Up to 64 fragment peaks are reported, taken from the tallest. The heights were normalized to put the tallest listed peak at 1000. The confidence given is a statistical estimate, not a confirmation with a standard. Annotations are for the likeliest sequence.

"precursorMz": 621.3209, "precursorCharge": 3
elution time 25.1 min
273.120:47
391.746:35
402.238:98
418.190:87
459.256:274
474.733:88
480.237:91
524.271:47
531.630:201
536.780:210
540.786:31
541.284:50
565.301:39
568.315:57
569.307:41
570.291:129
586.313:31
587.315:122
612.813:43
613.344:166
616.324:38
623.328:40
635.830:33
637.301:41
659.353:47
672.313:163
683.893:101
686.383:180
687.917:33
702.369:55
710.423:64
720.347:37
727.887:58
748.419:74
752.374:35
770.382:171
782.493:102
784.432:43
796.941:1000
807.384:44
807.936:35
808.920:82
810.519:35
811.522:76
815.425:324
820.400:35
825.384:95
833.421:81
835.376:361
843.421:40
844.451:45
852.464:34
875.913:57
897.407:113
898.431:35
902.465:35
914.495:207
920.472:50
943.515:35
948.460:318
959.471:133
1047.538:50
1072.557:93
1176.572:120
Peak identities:
402.238,y(4)
459.256,y(5) +G
587.315,y(6) +Q
686.383,y(7) +V
815.425,y(8) +E
914.495,y(9) +V
672.313,b(6)
835.376,b(7) +Y
418.190,b(7)++
948.460,b(8) +L
474.733,b(8)++
1047.538,b(9) +V
524.271,b(9)++
1176.572,b(10) +E
569.307,y(6)-H2O
570.291,y(6)-NH3
770.382,b(14)-H2O++
807.384,a(7)
Proposed sequence: DTRPAMYLVEVQGPTGK
Probability: 0.99
Formula: C81H132N22O26S; Calculated mass: 1860.9404 Da; Error: +0.3 ppm; Bonds covered: 8 of 16; Taxon: Myxococcus xanthus; Order not fixed by the main ion series: D1-M6, P14-K17

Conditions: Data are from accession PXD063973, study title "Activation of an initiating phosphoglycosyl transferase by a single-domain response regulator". The sample was sourced from Myxococcus xanthus DK 1622. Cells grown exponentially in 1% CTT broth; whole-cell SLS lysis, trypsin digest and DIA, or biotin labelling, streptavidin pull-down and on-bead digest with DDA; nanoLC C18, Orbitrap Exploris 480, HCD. Recorded for this sample: strain: DK1622 background; material: cells. Digestion of the proteins employed trypsin. The peptide ions were fragmented by HCD; the mass spectrometer was Orbitrap Exploris 480.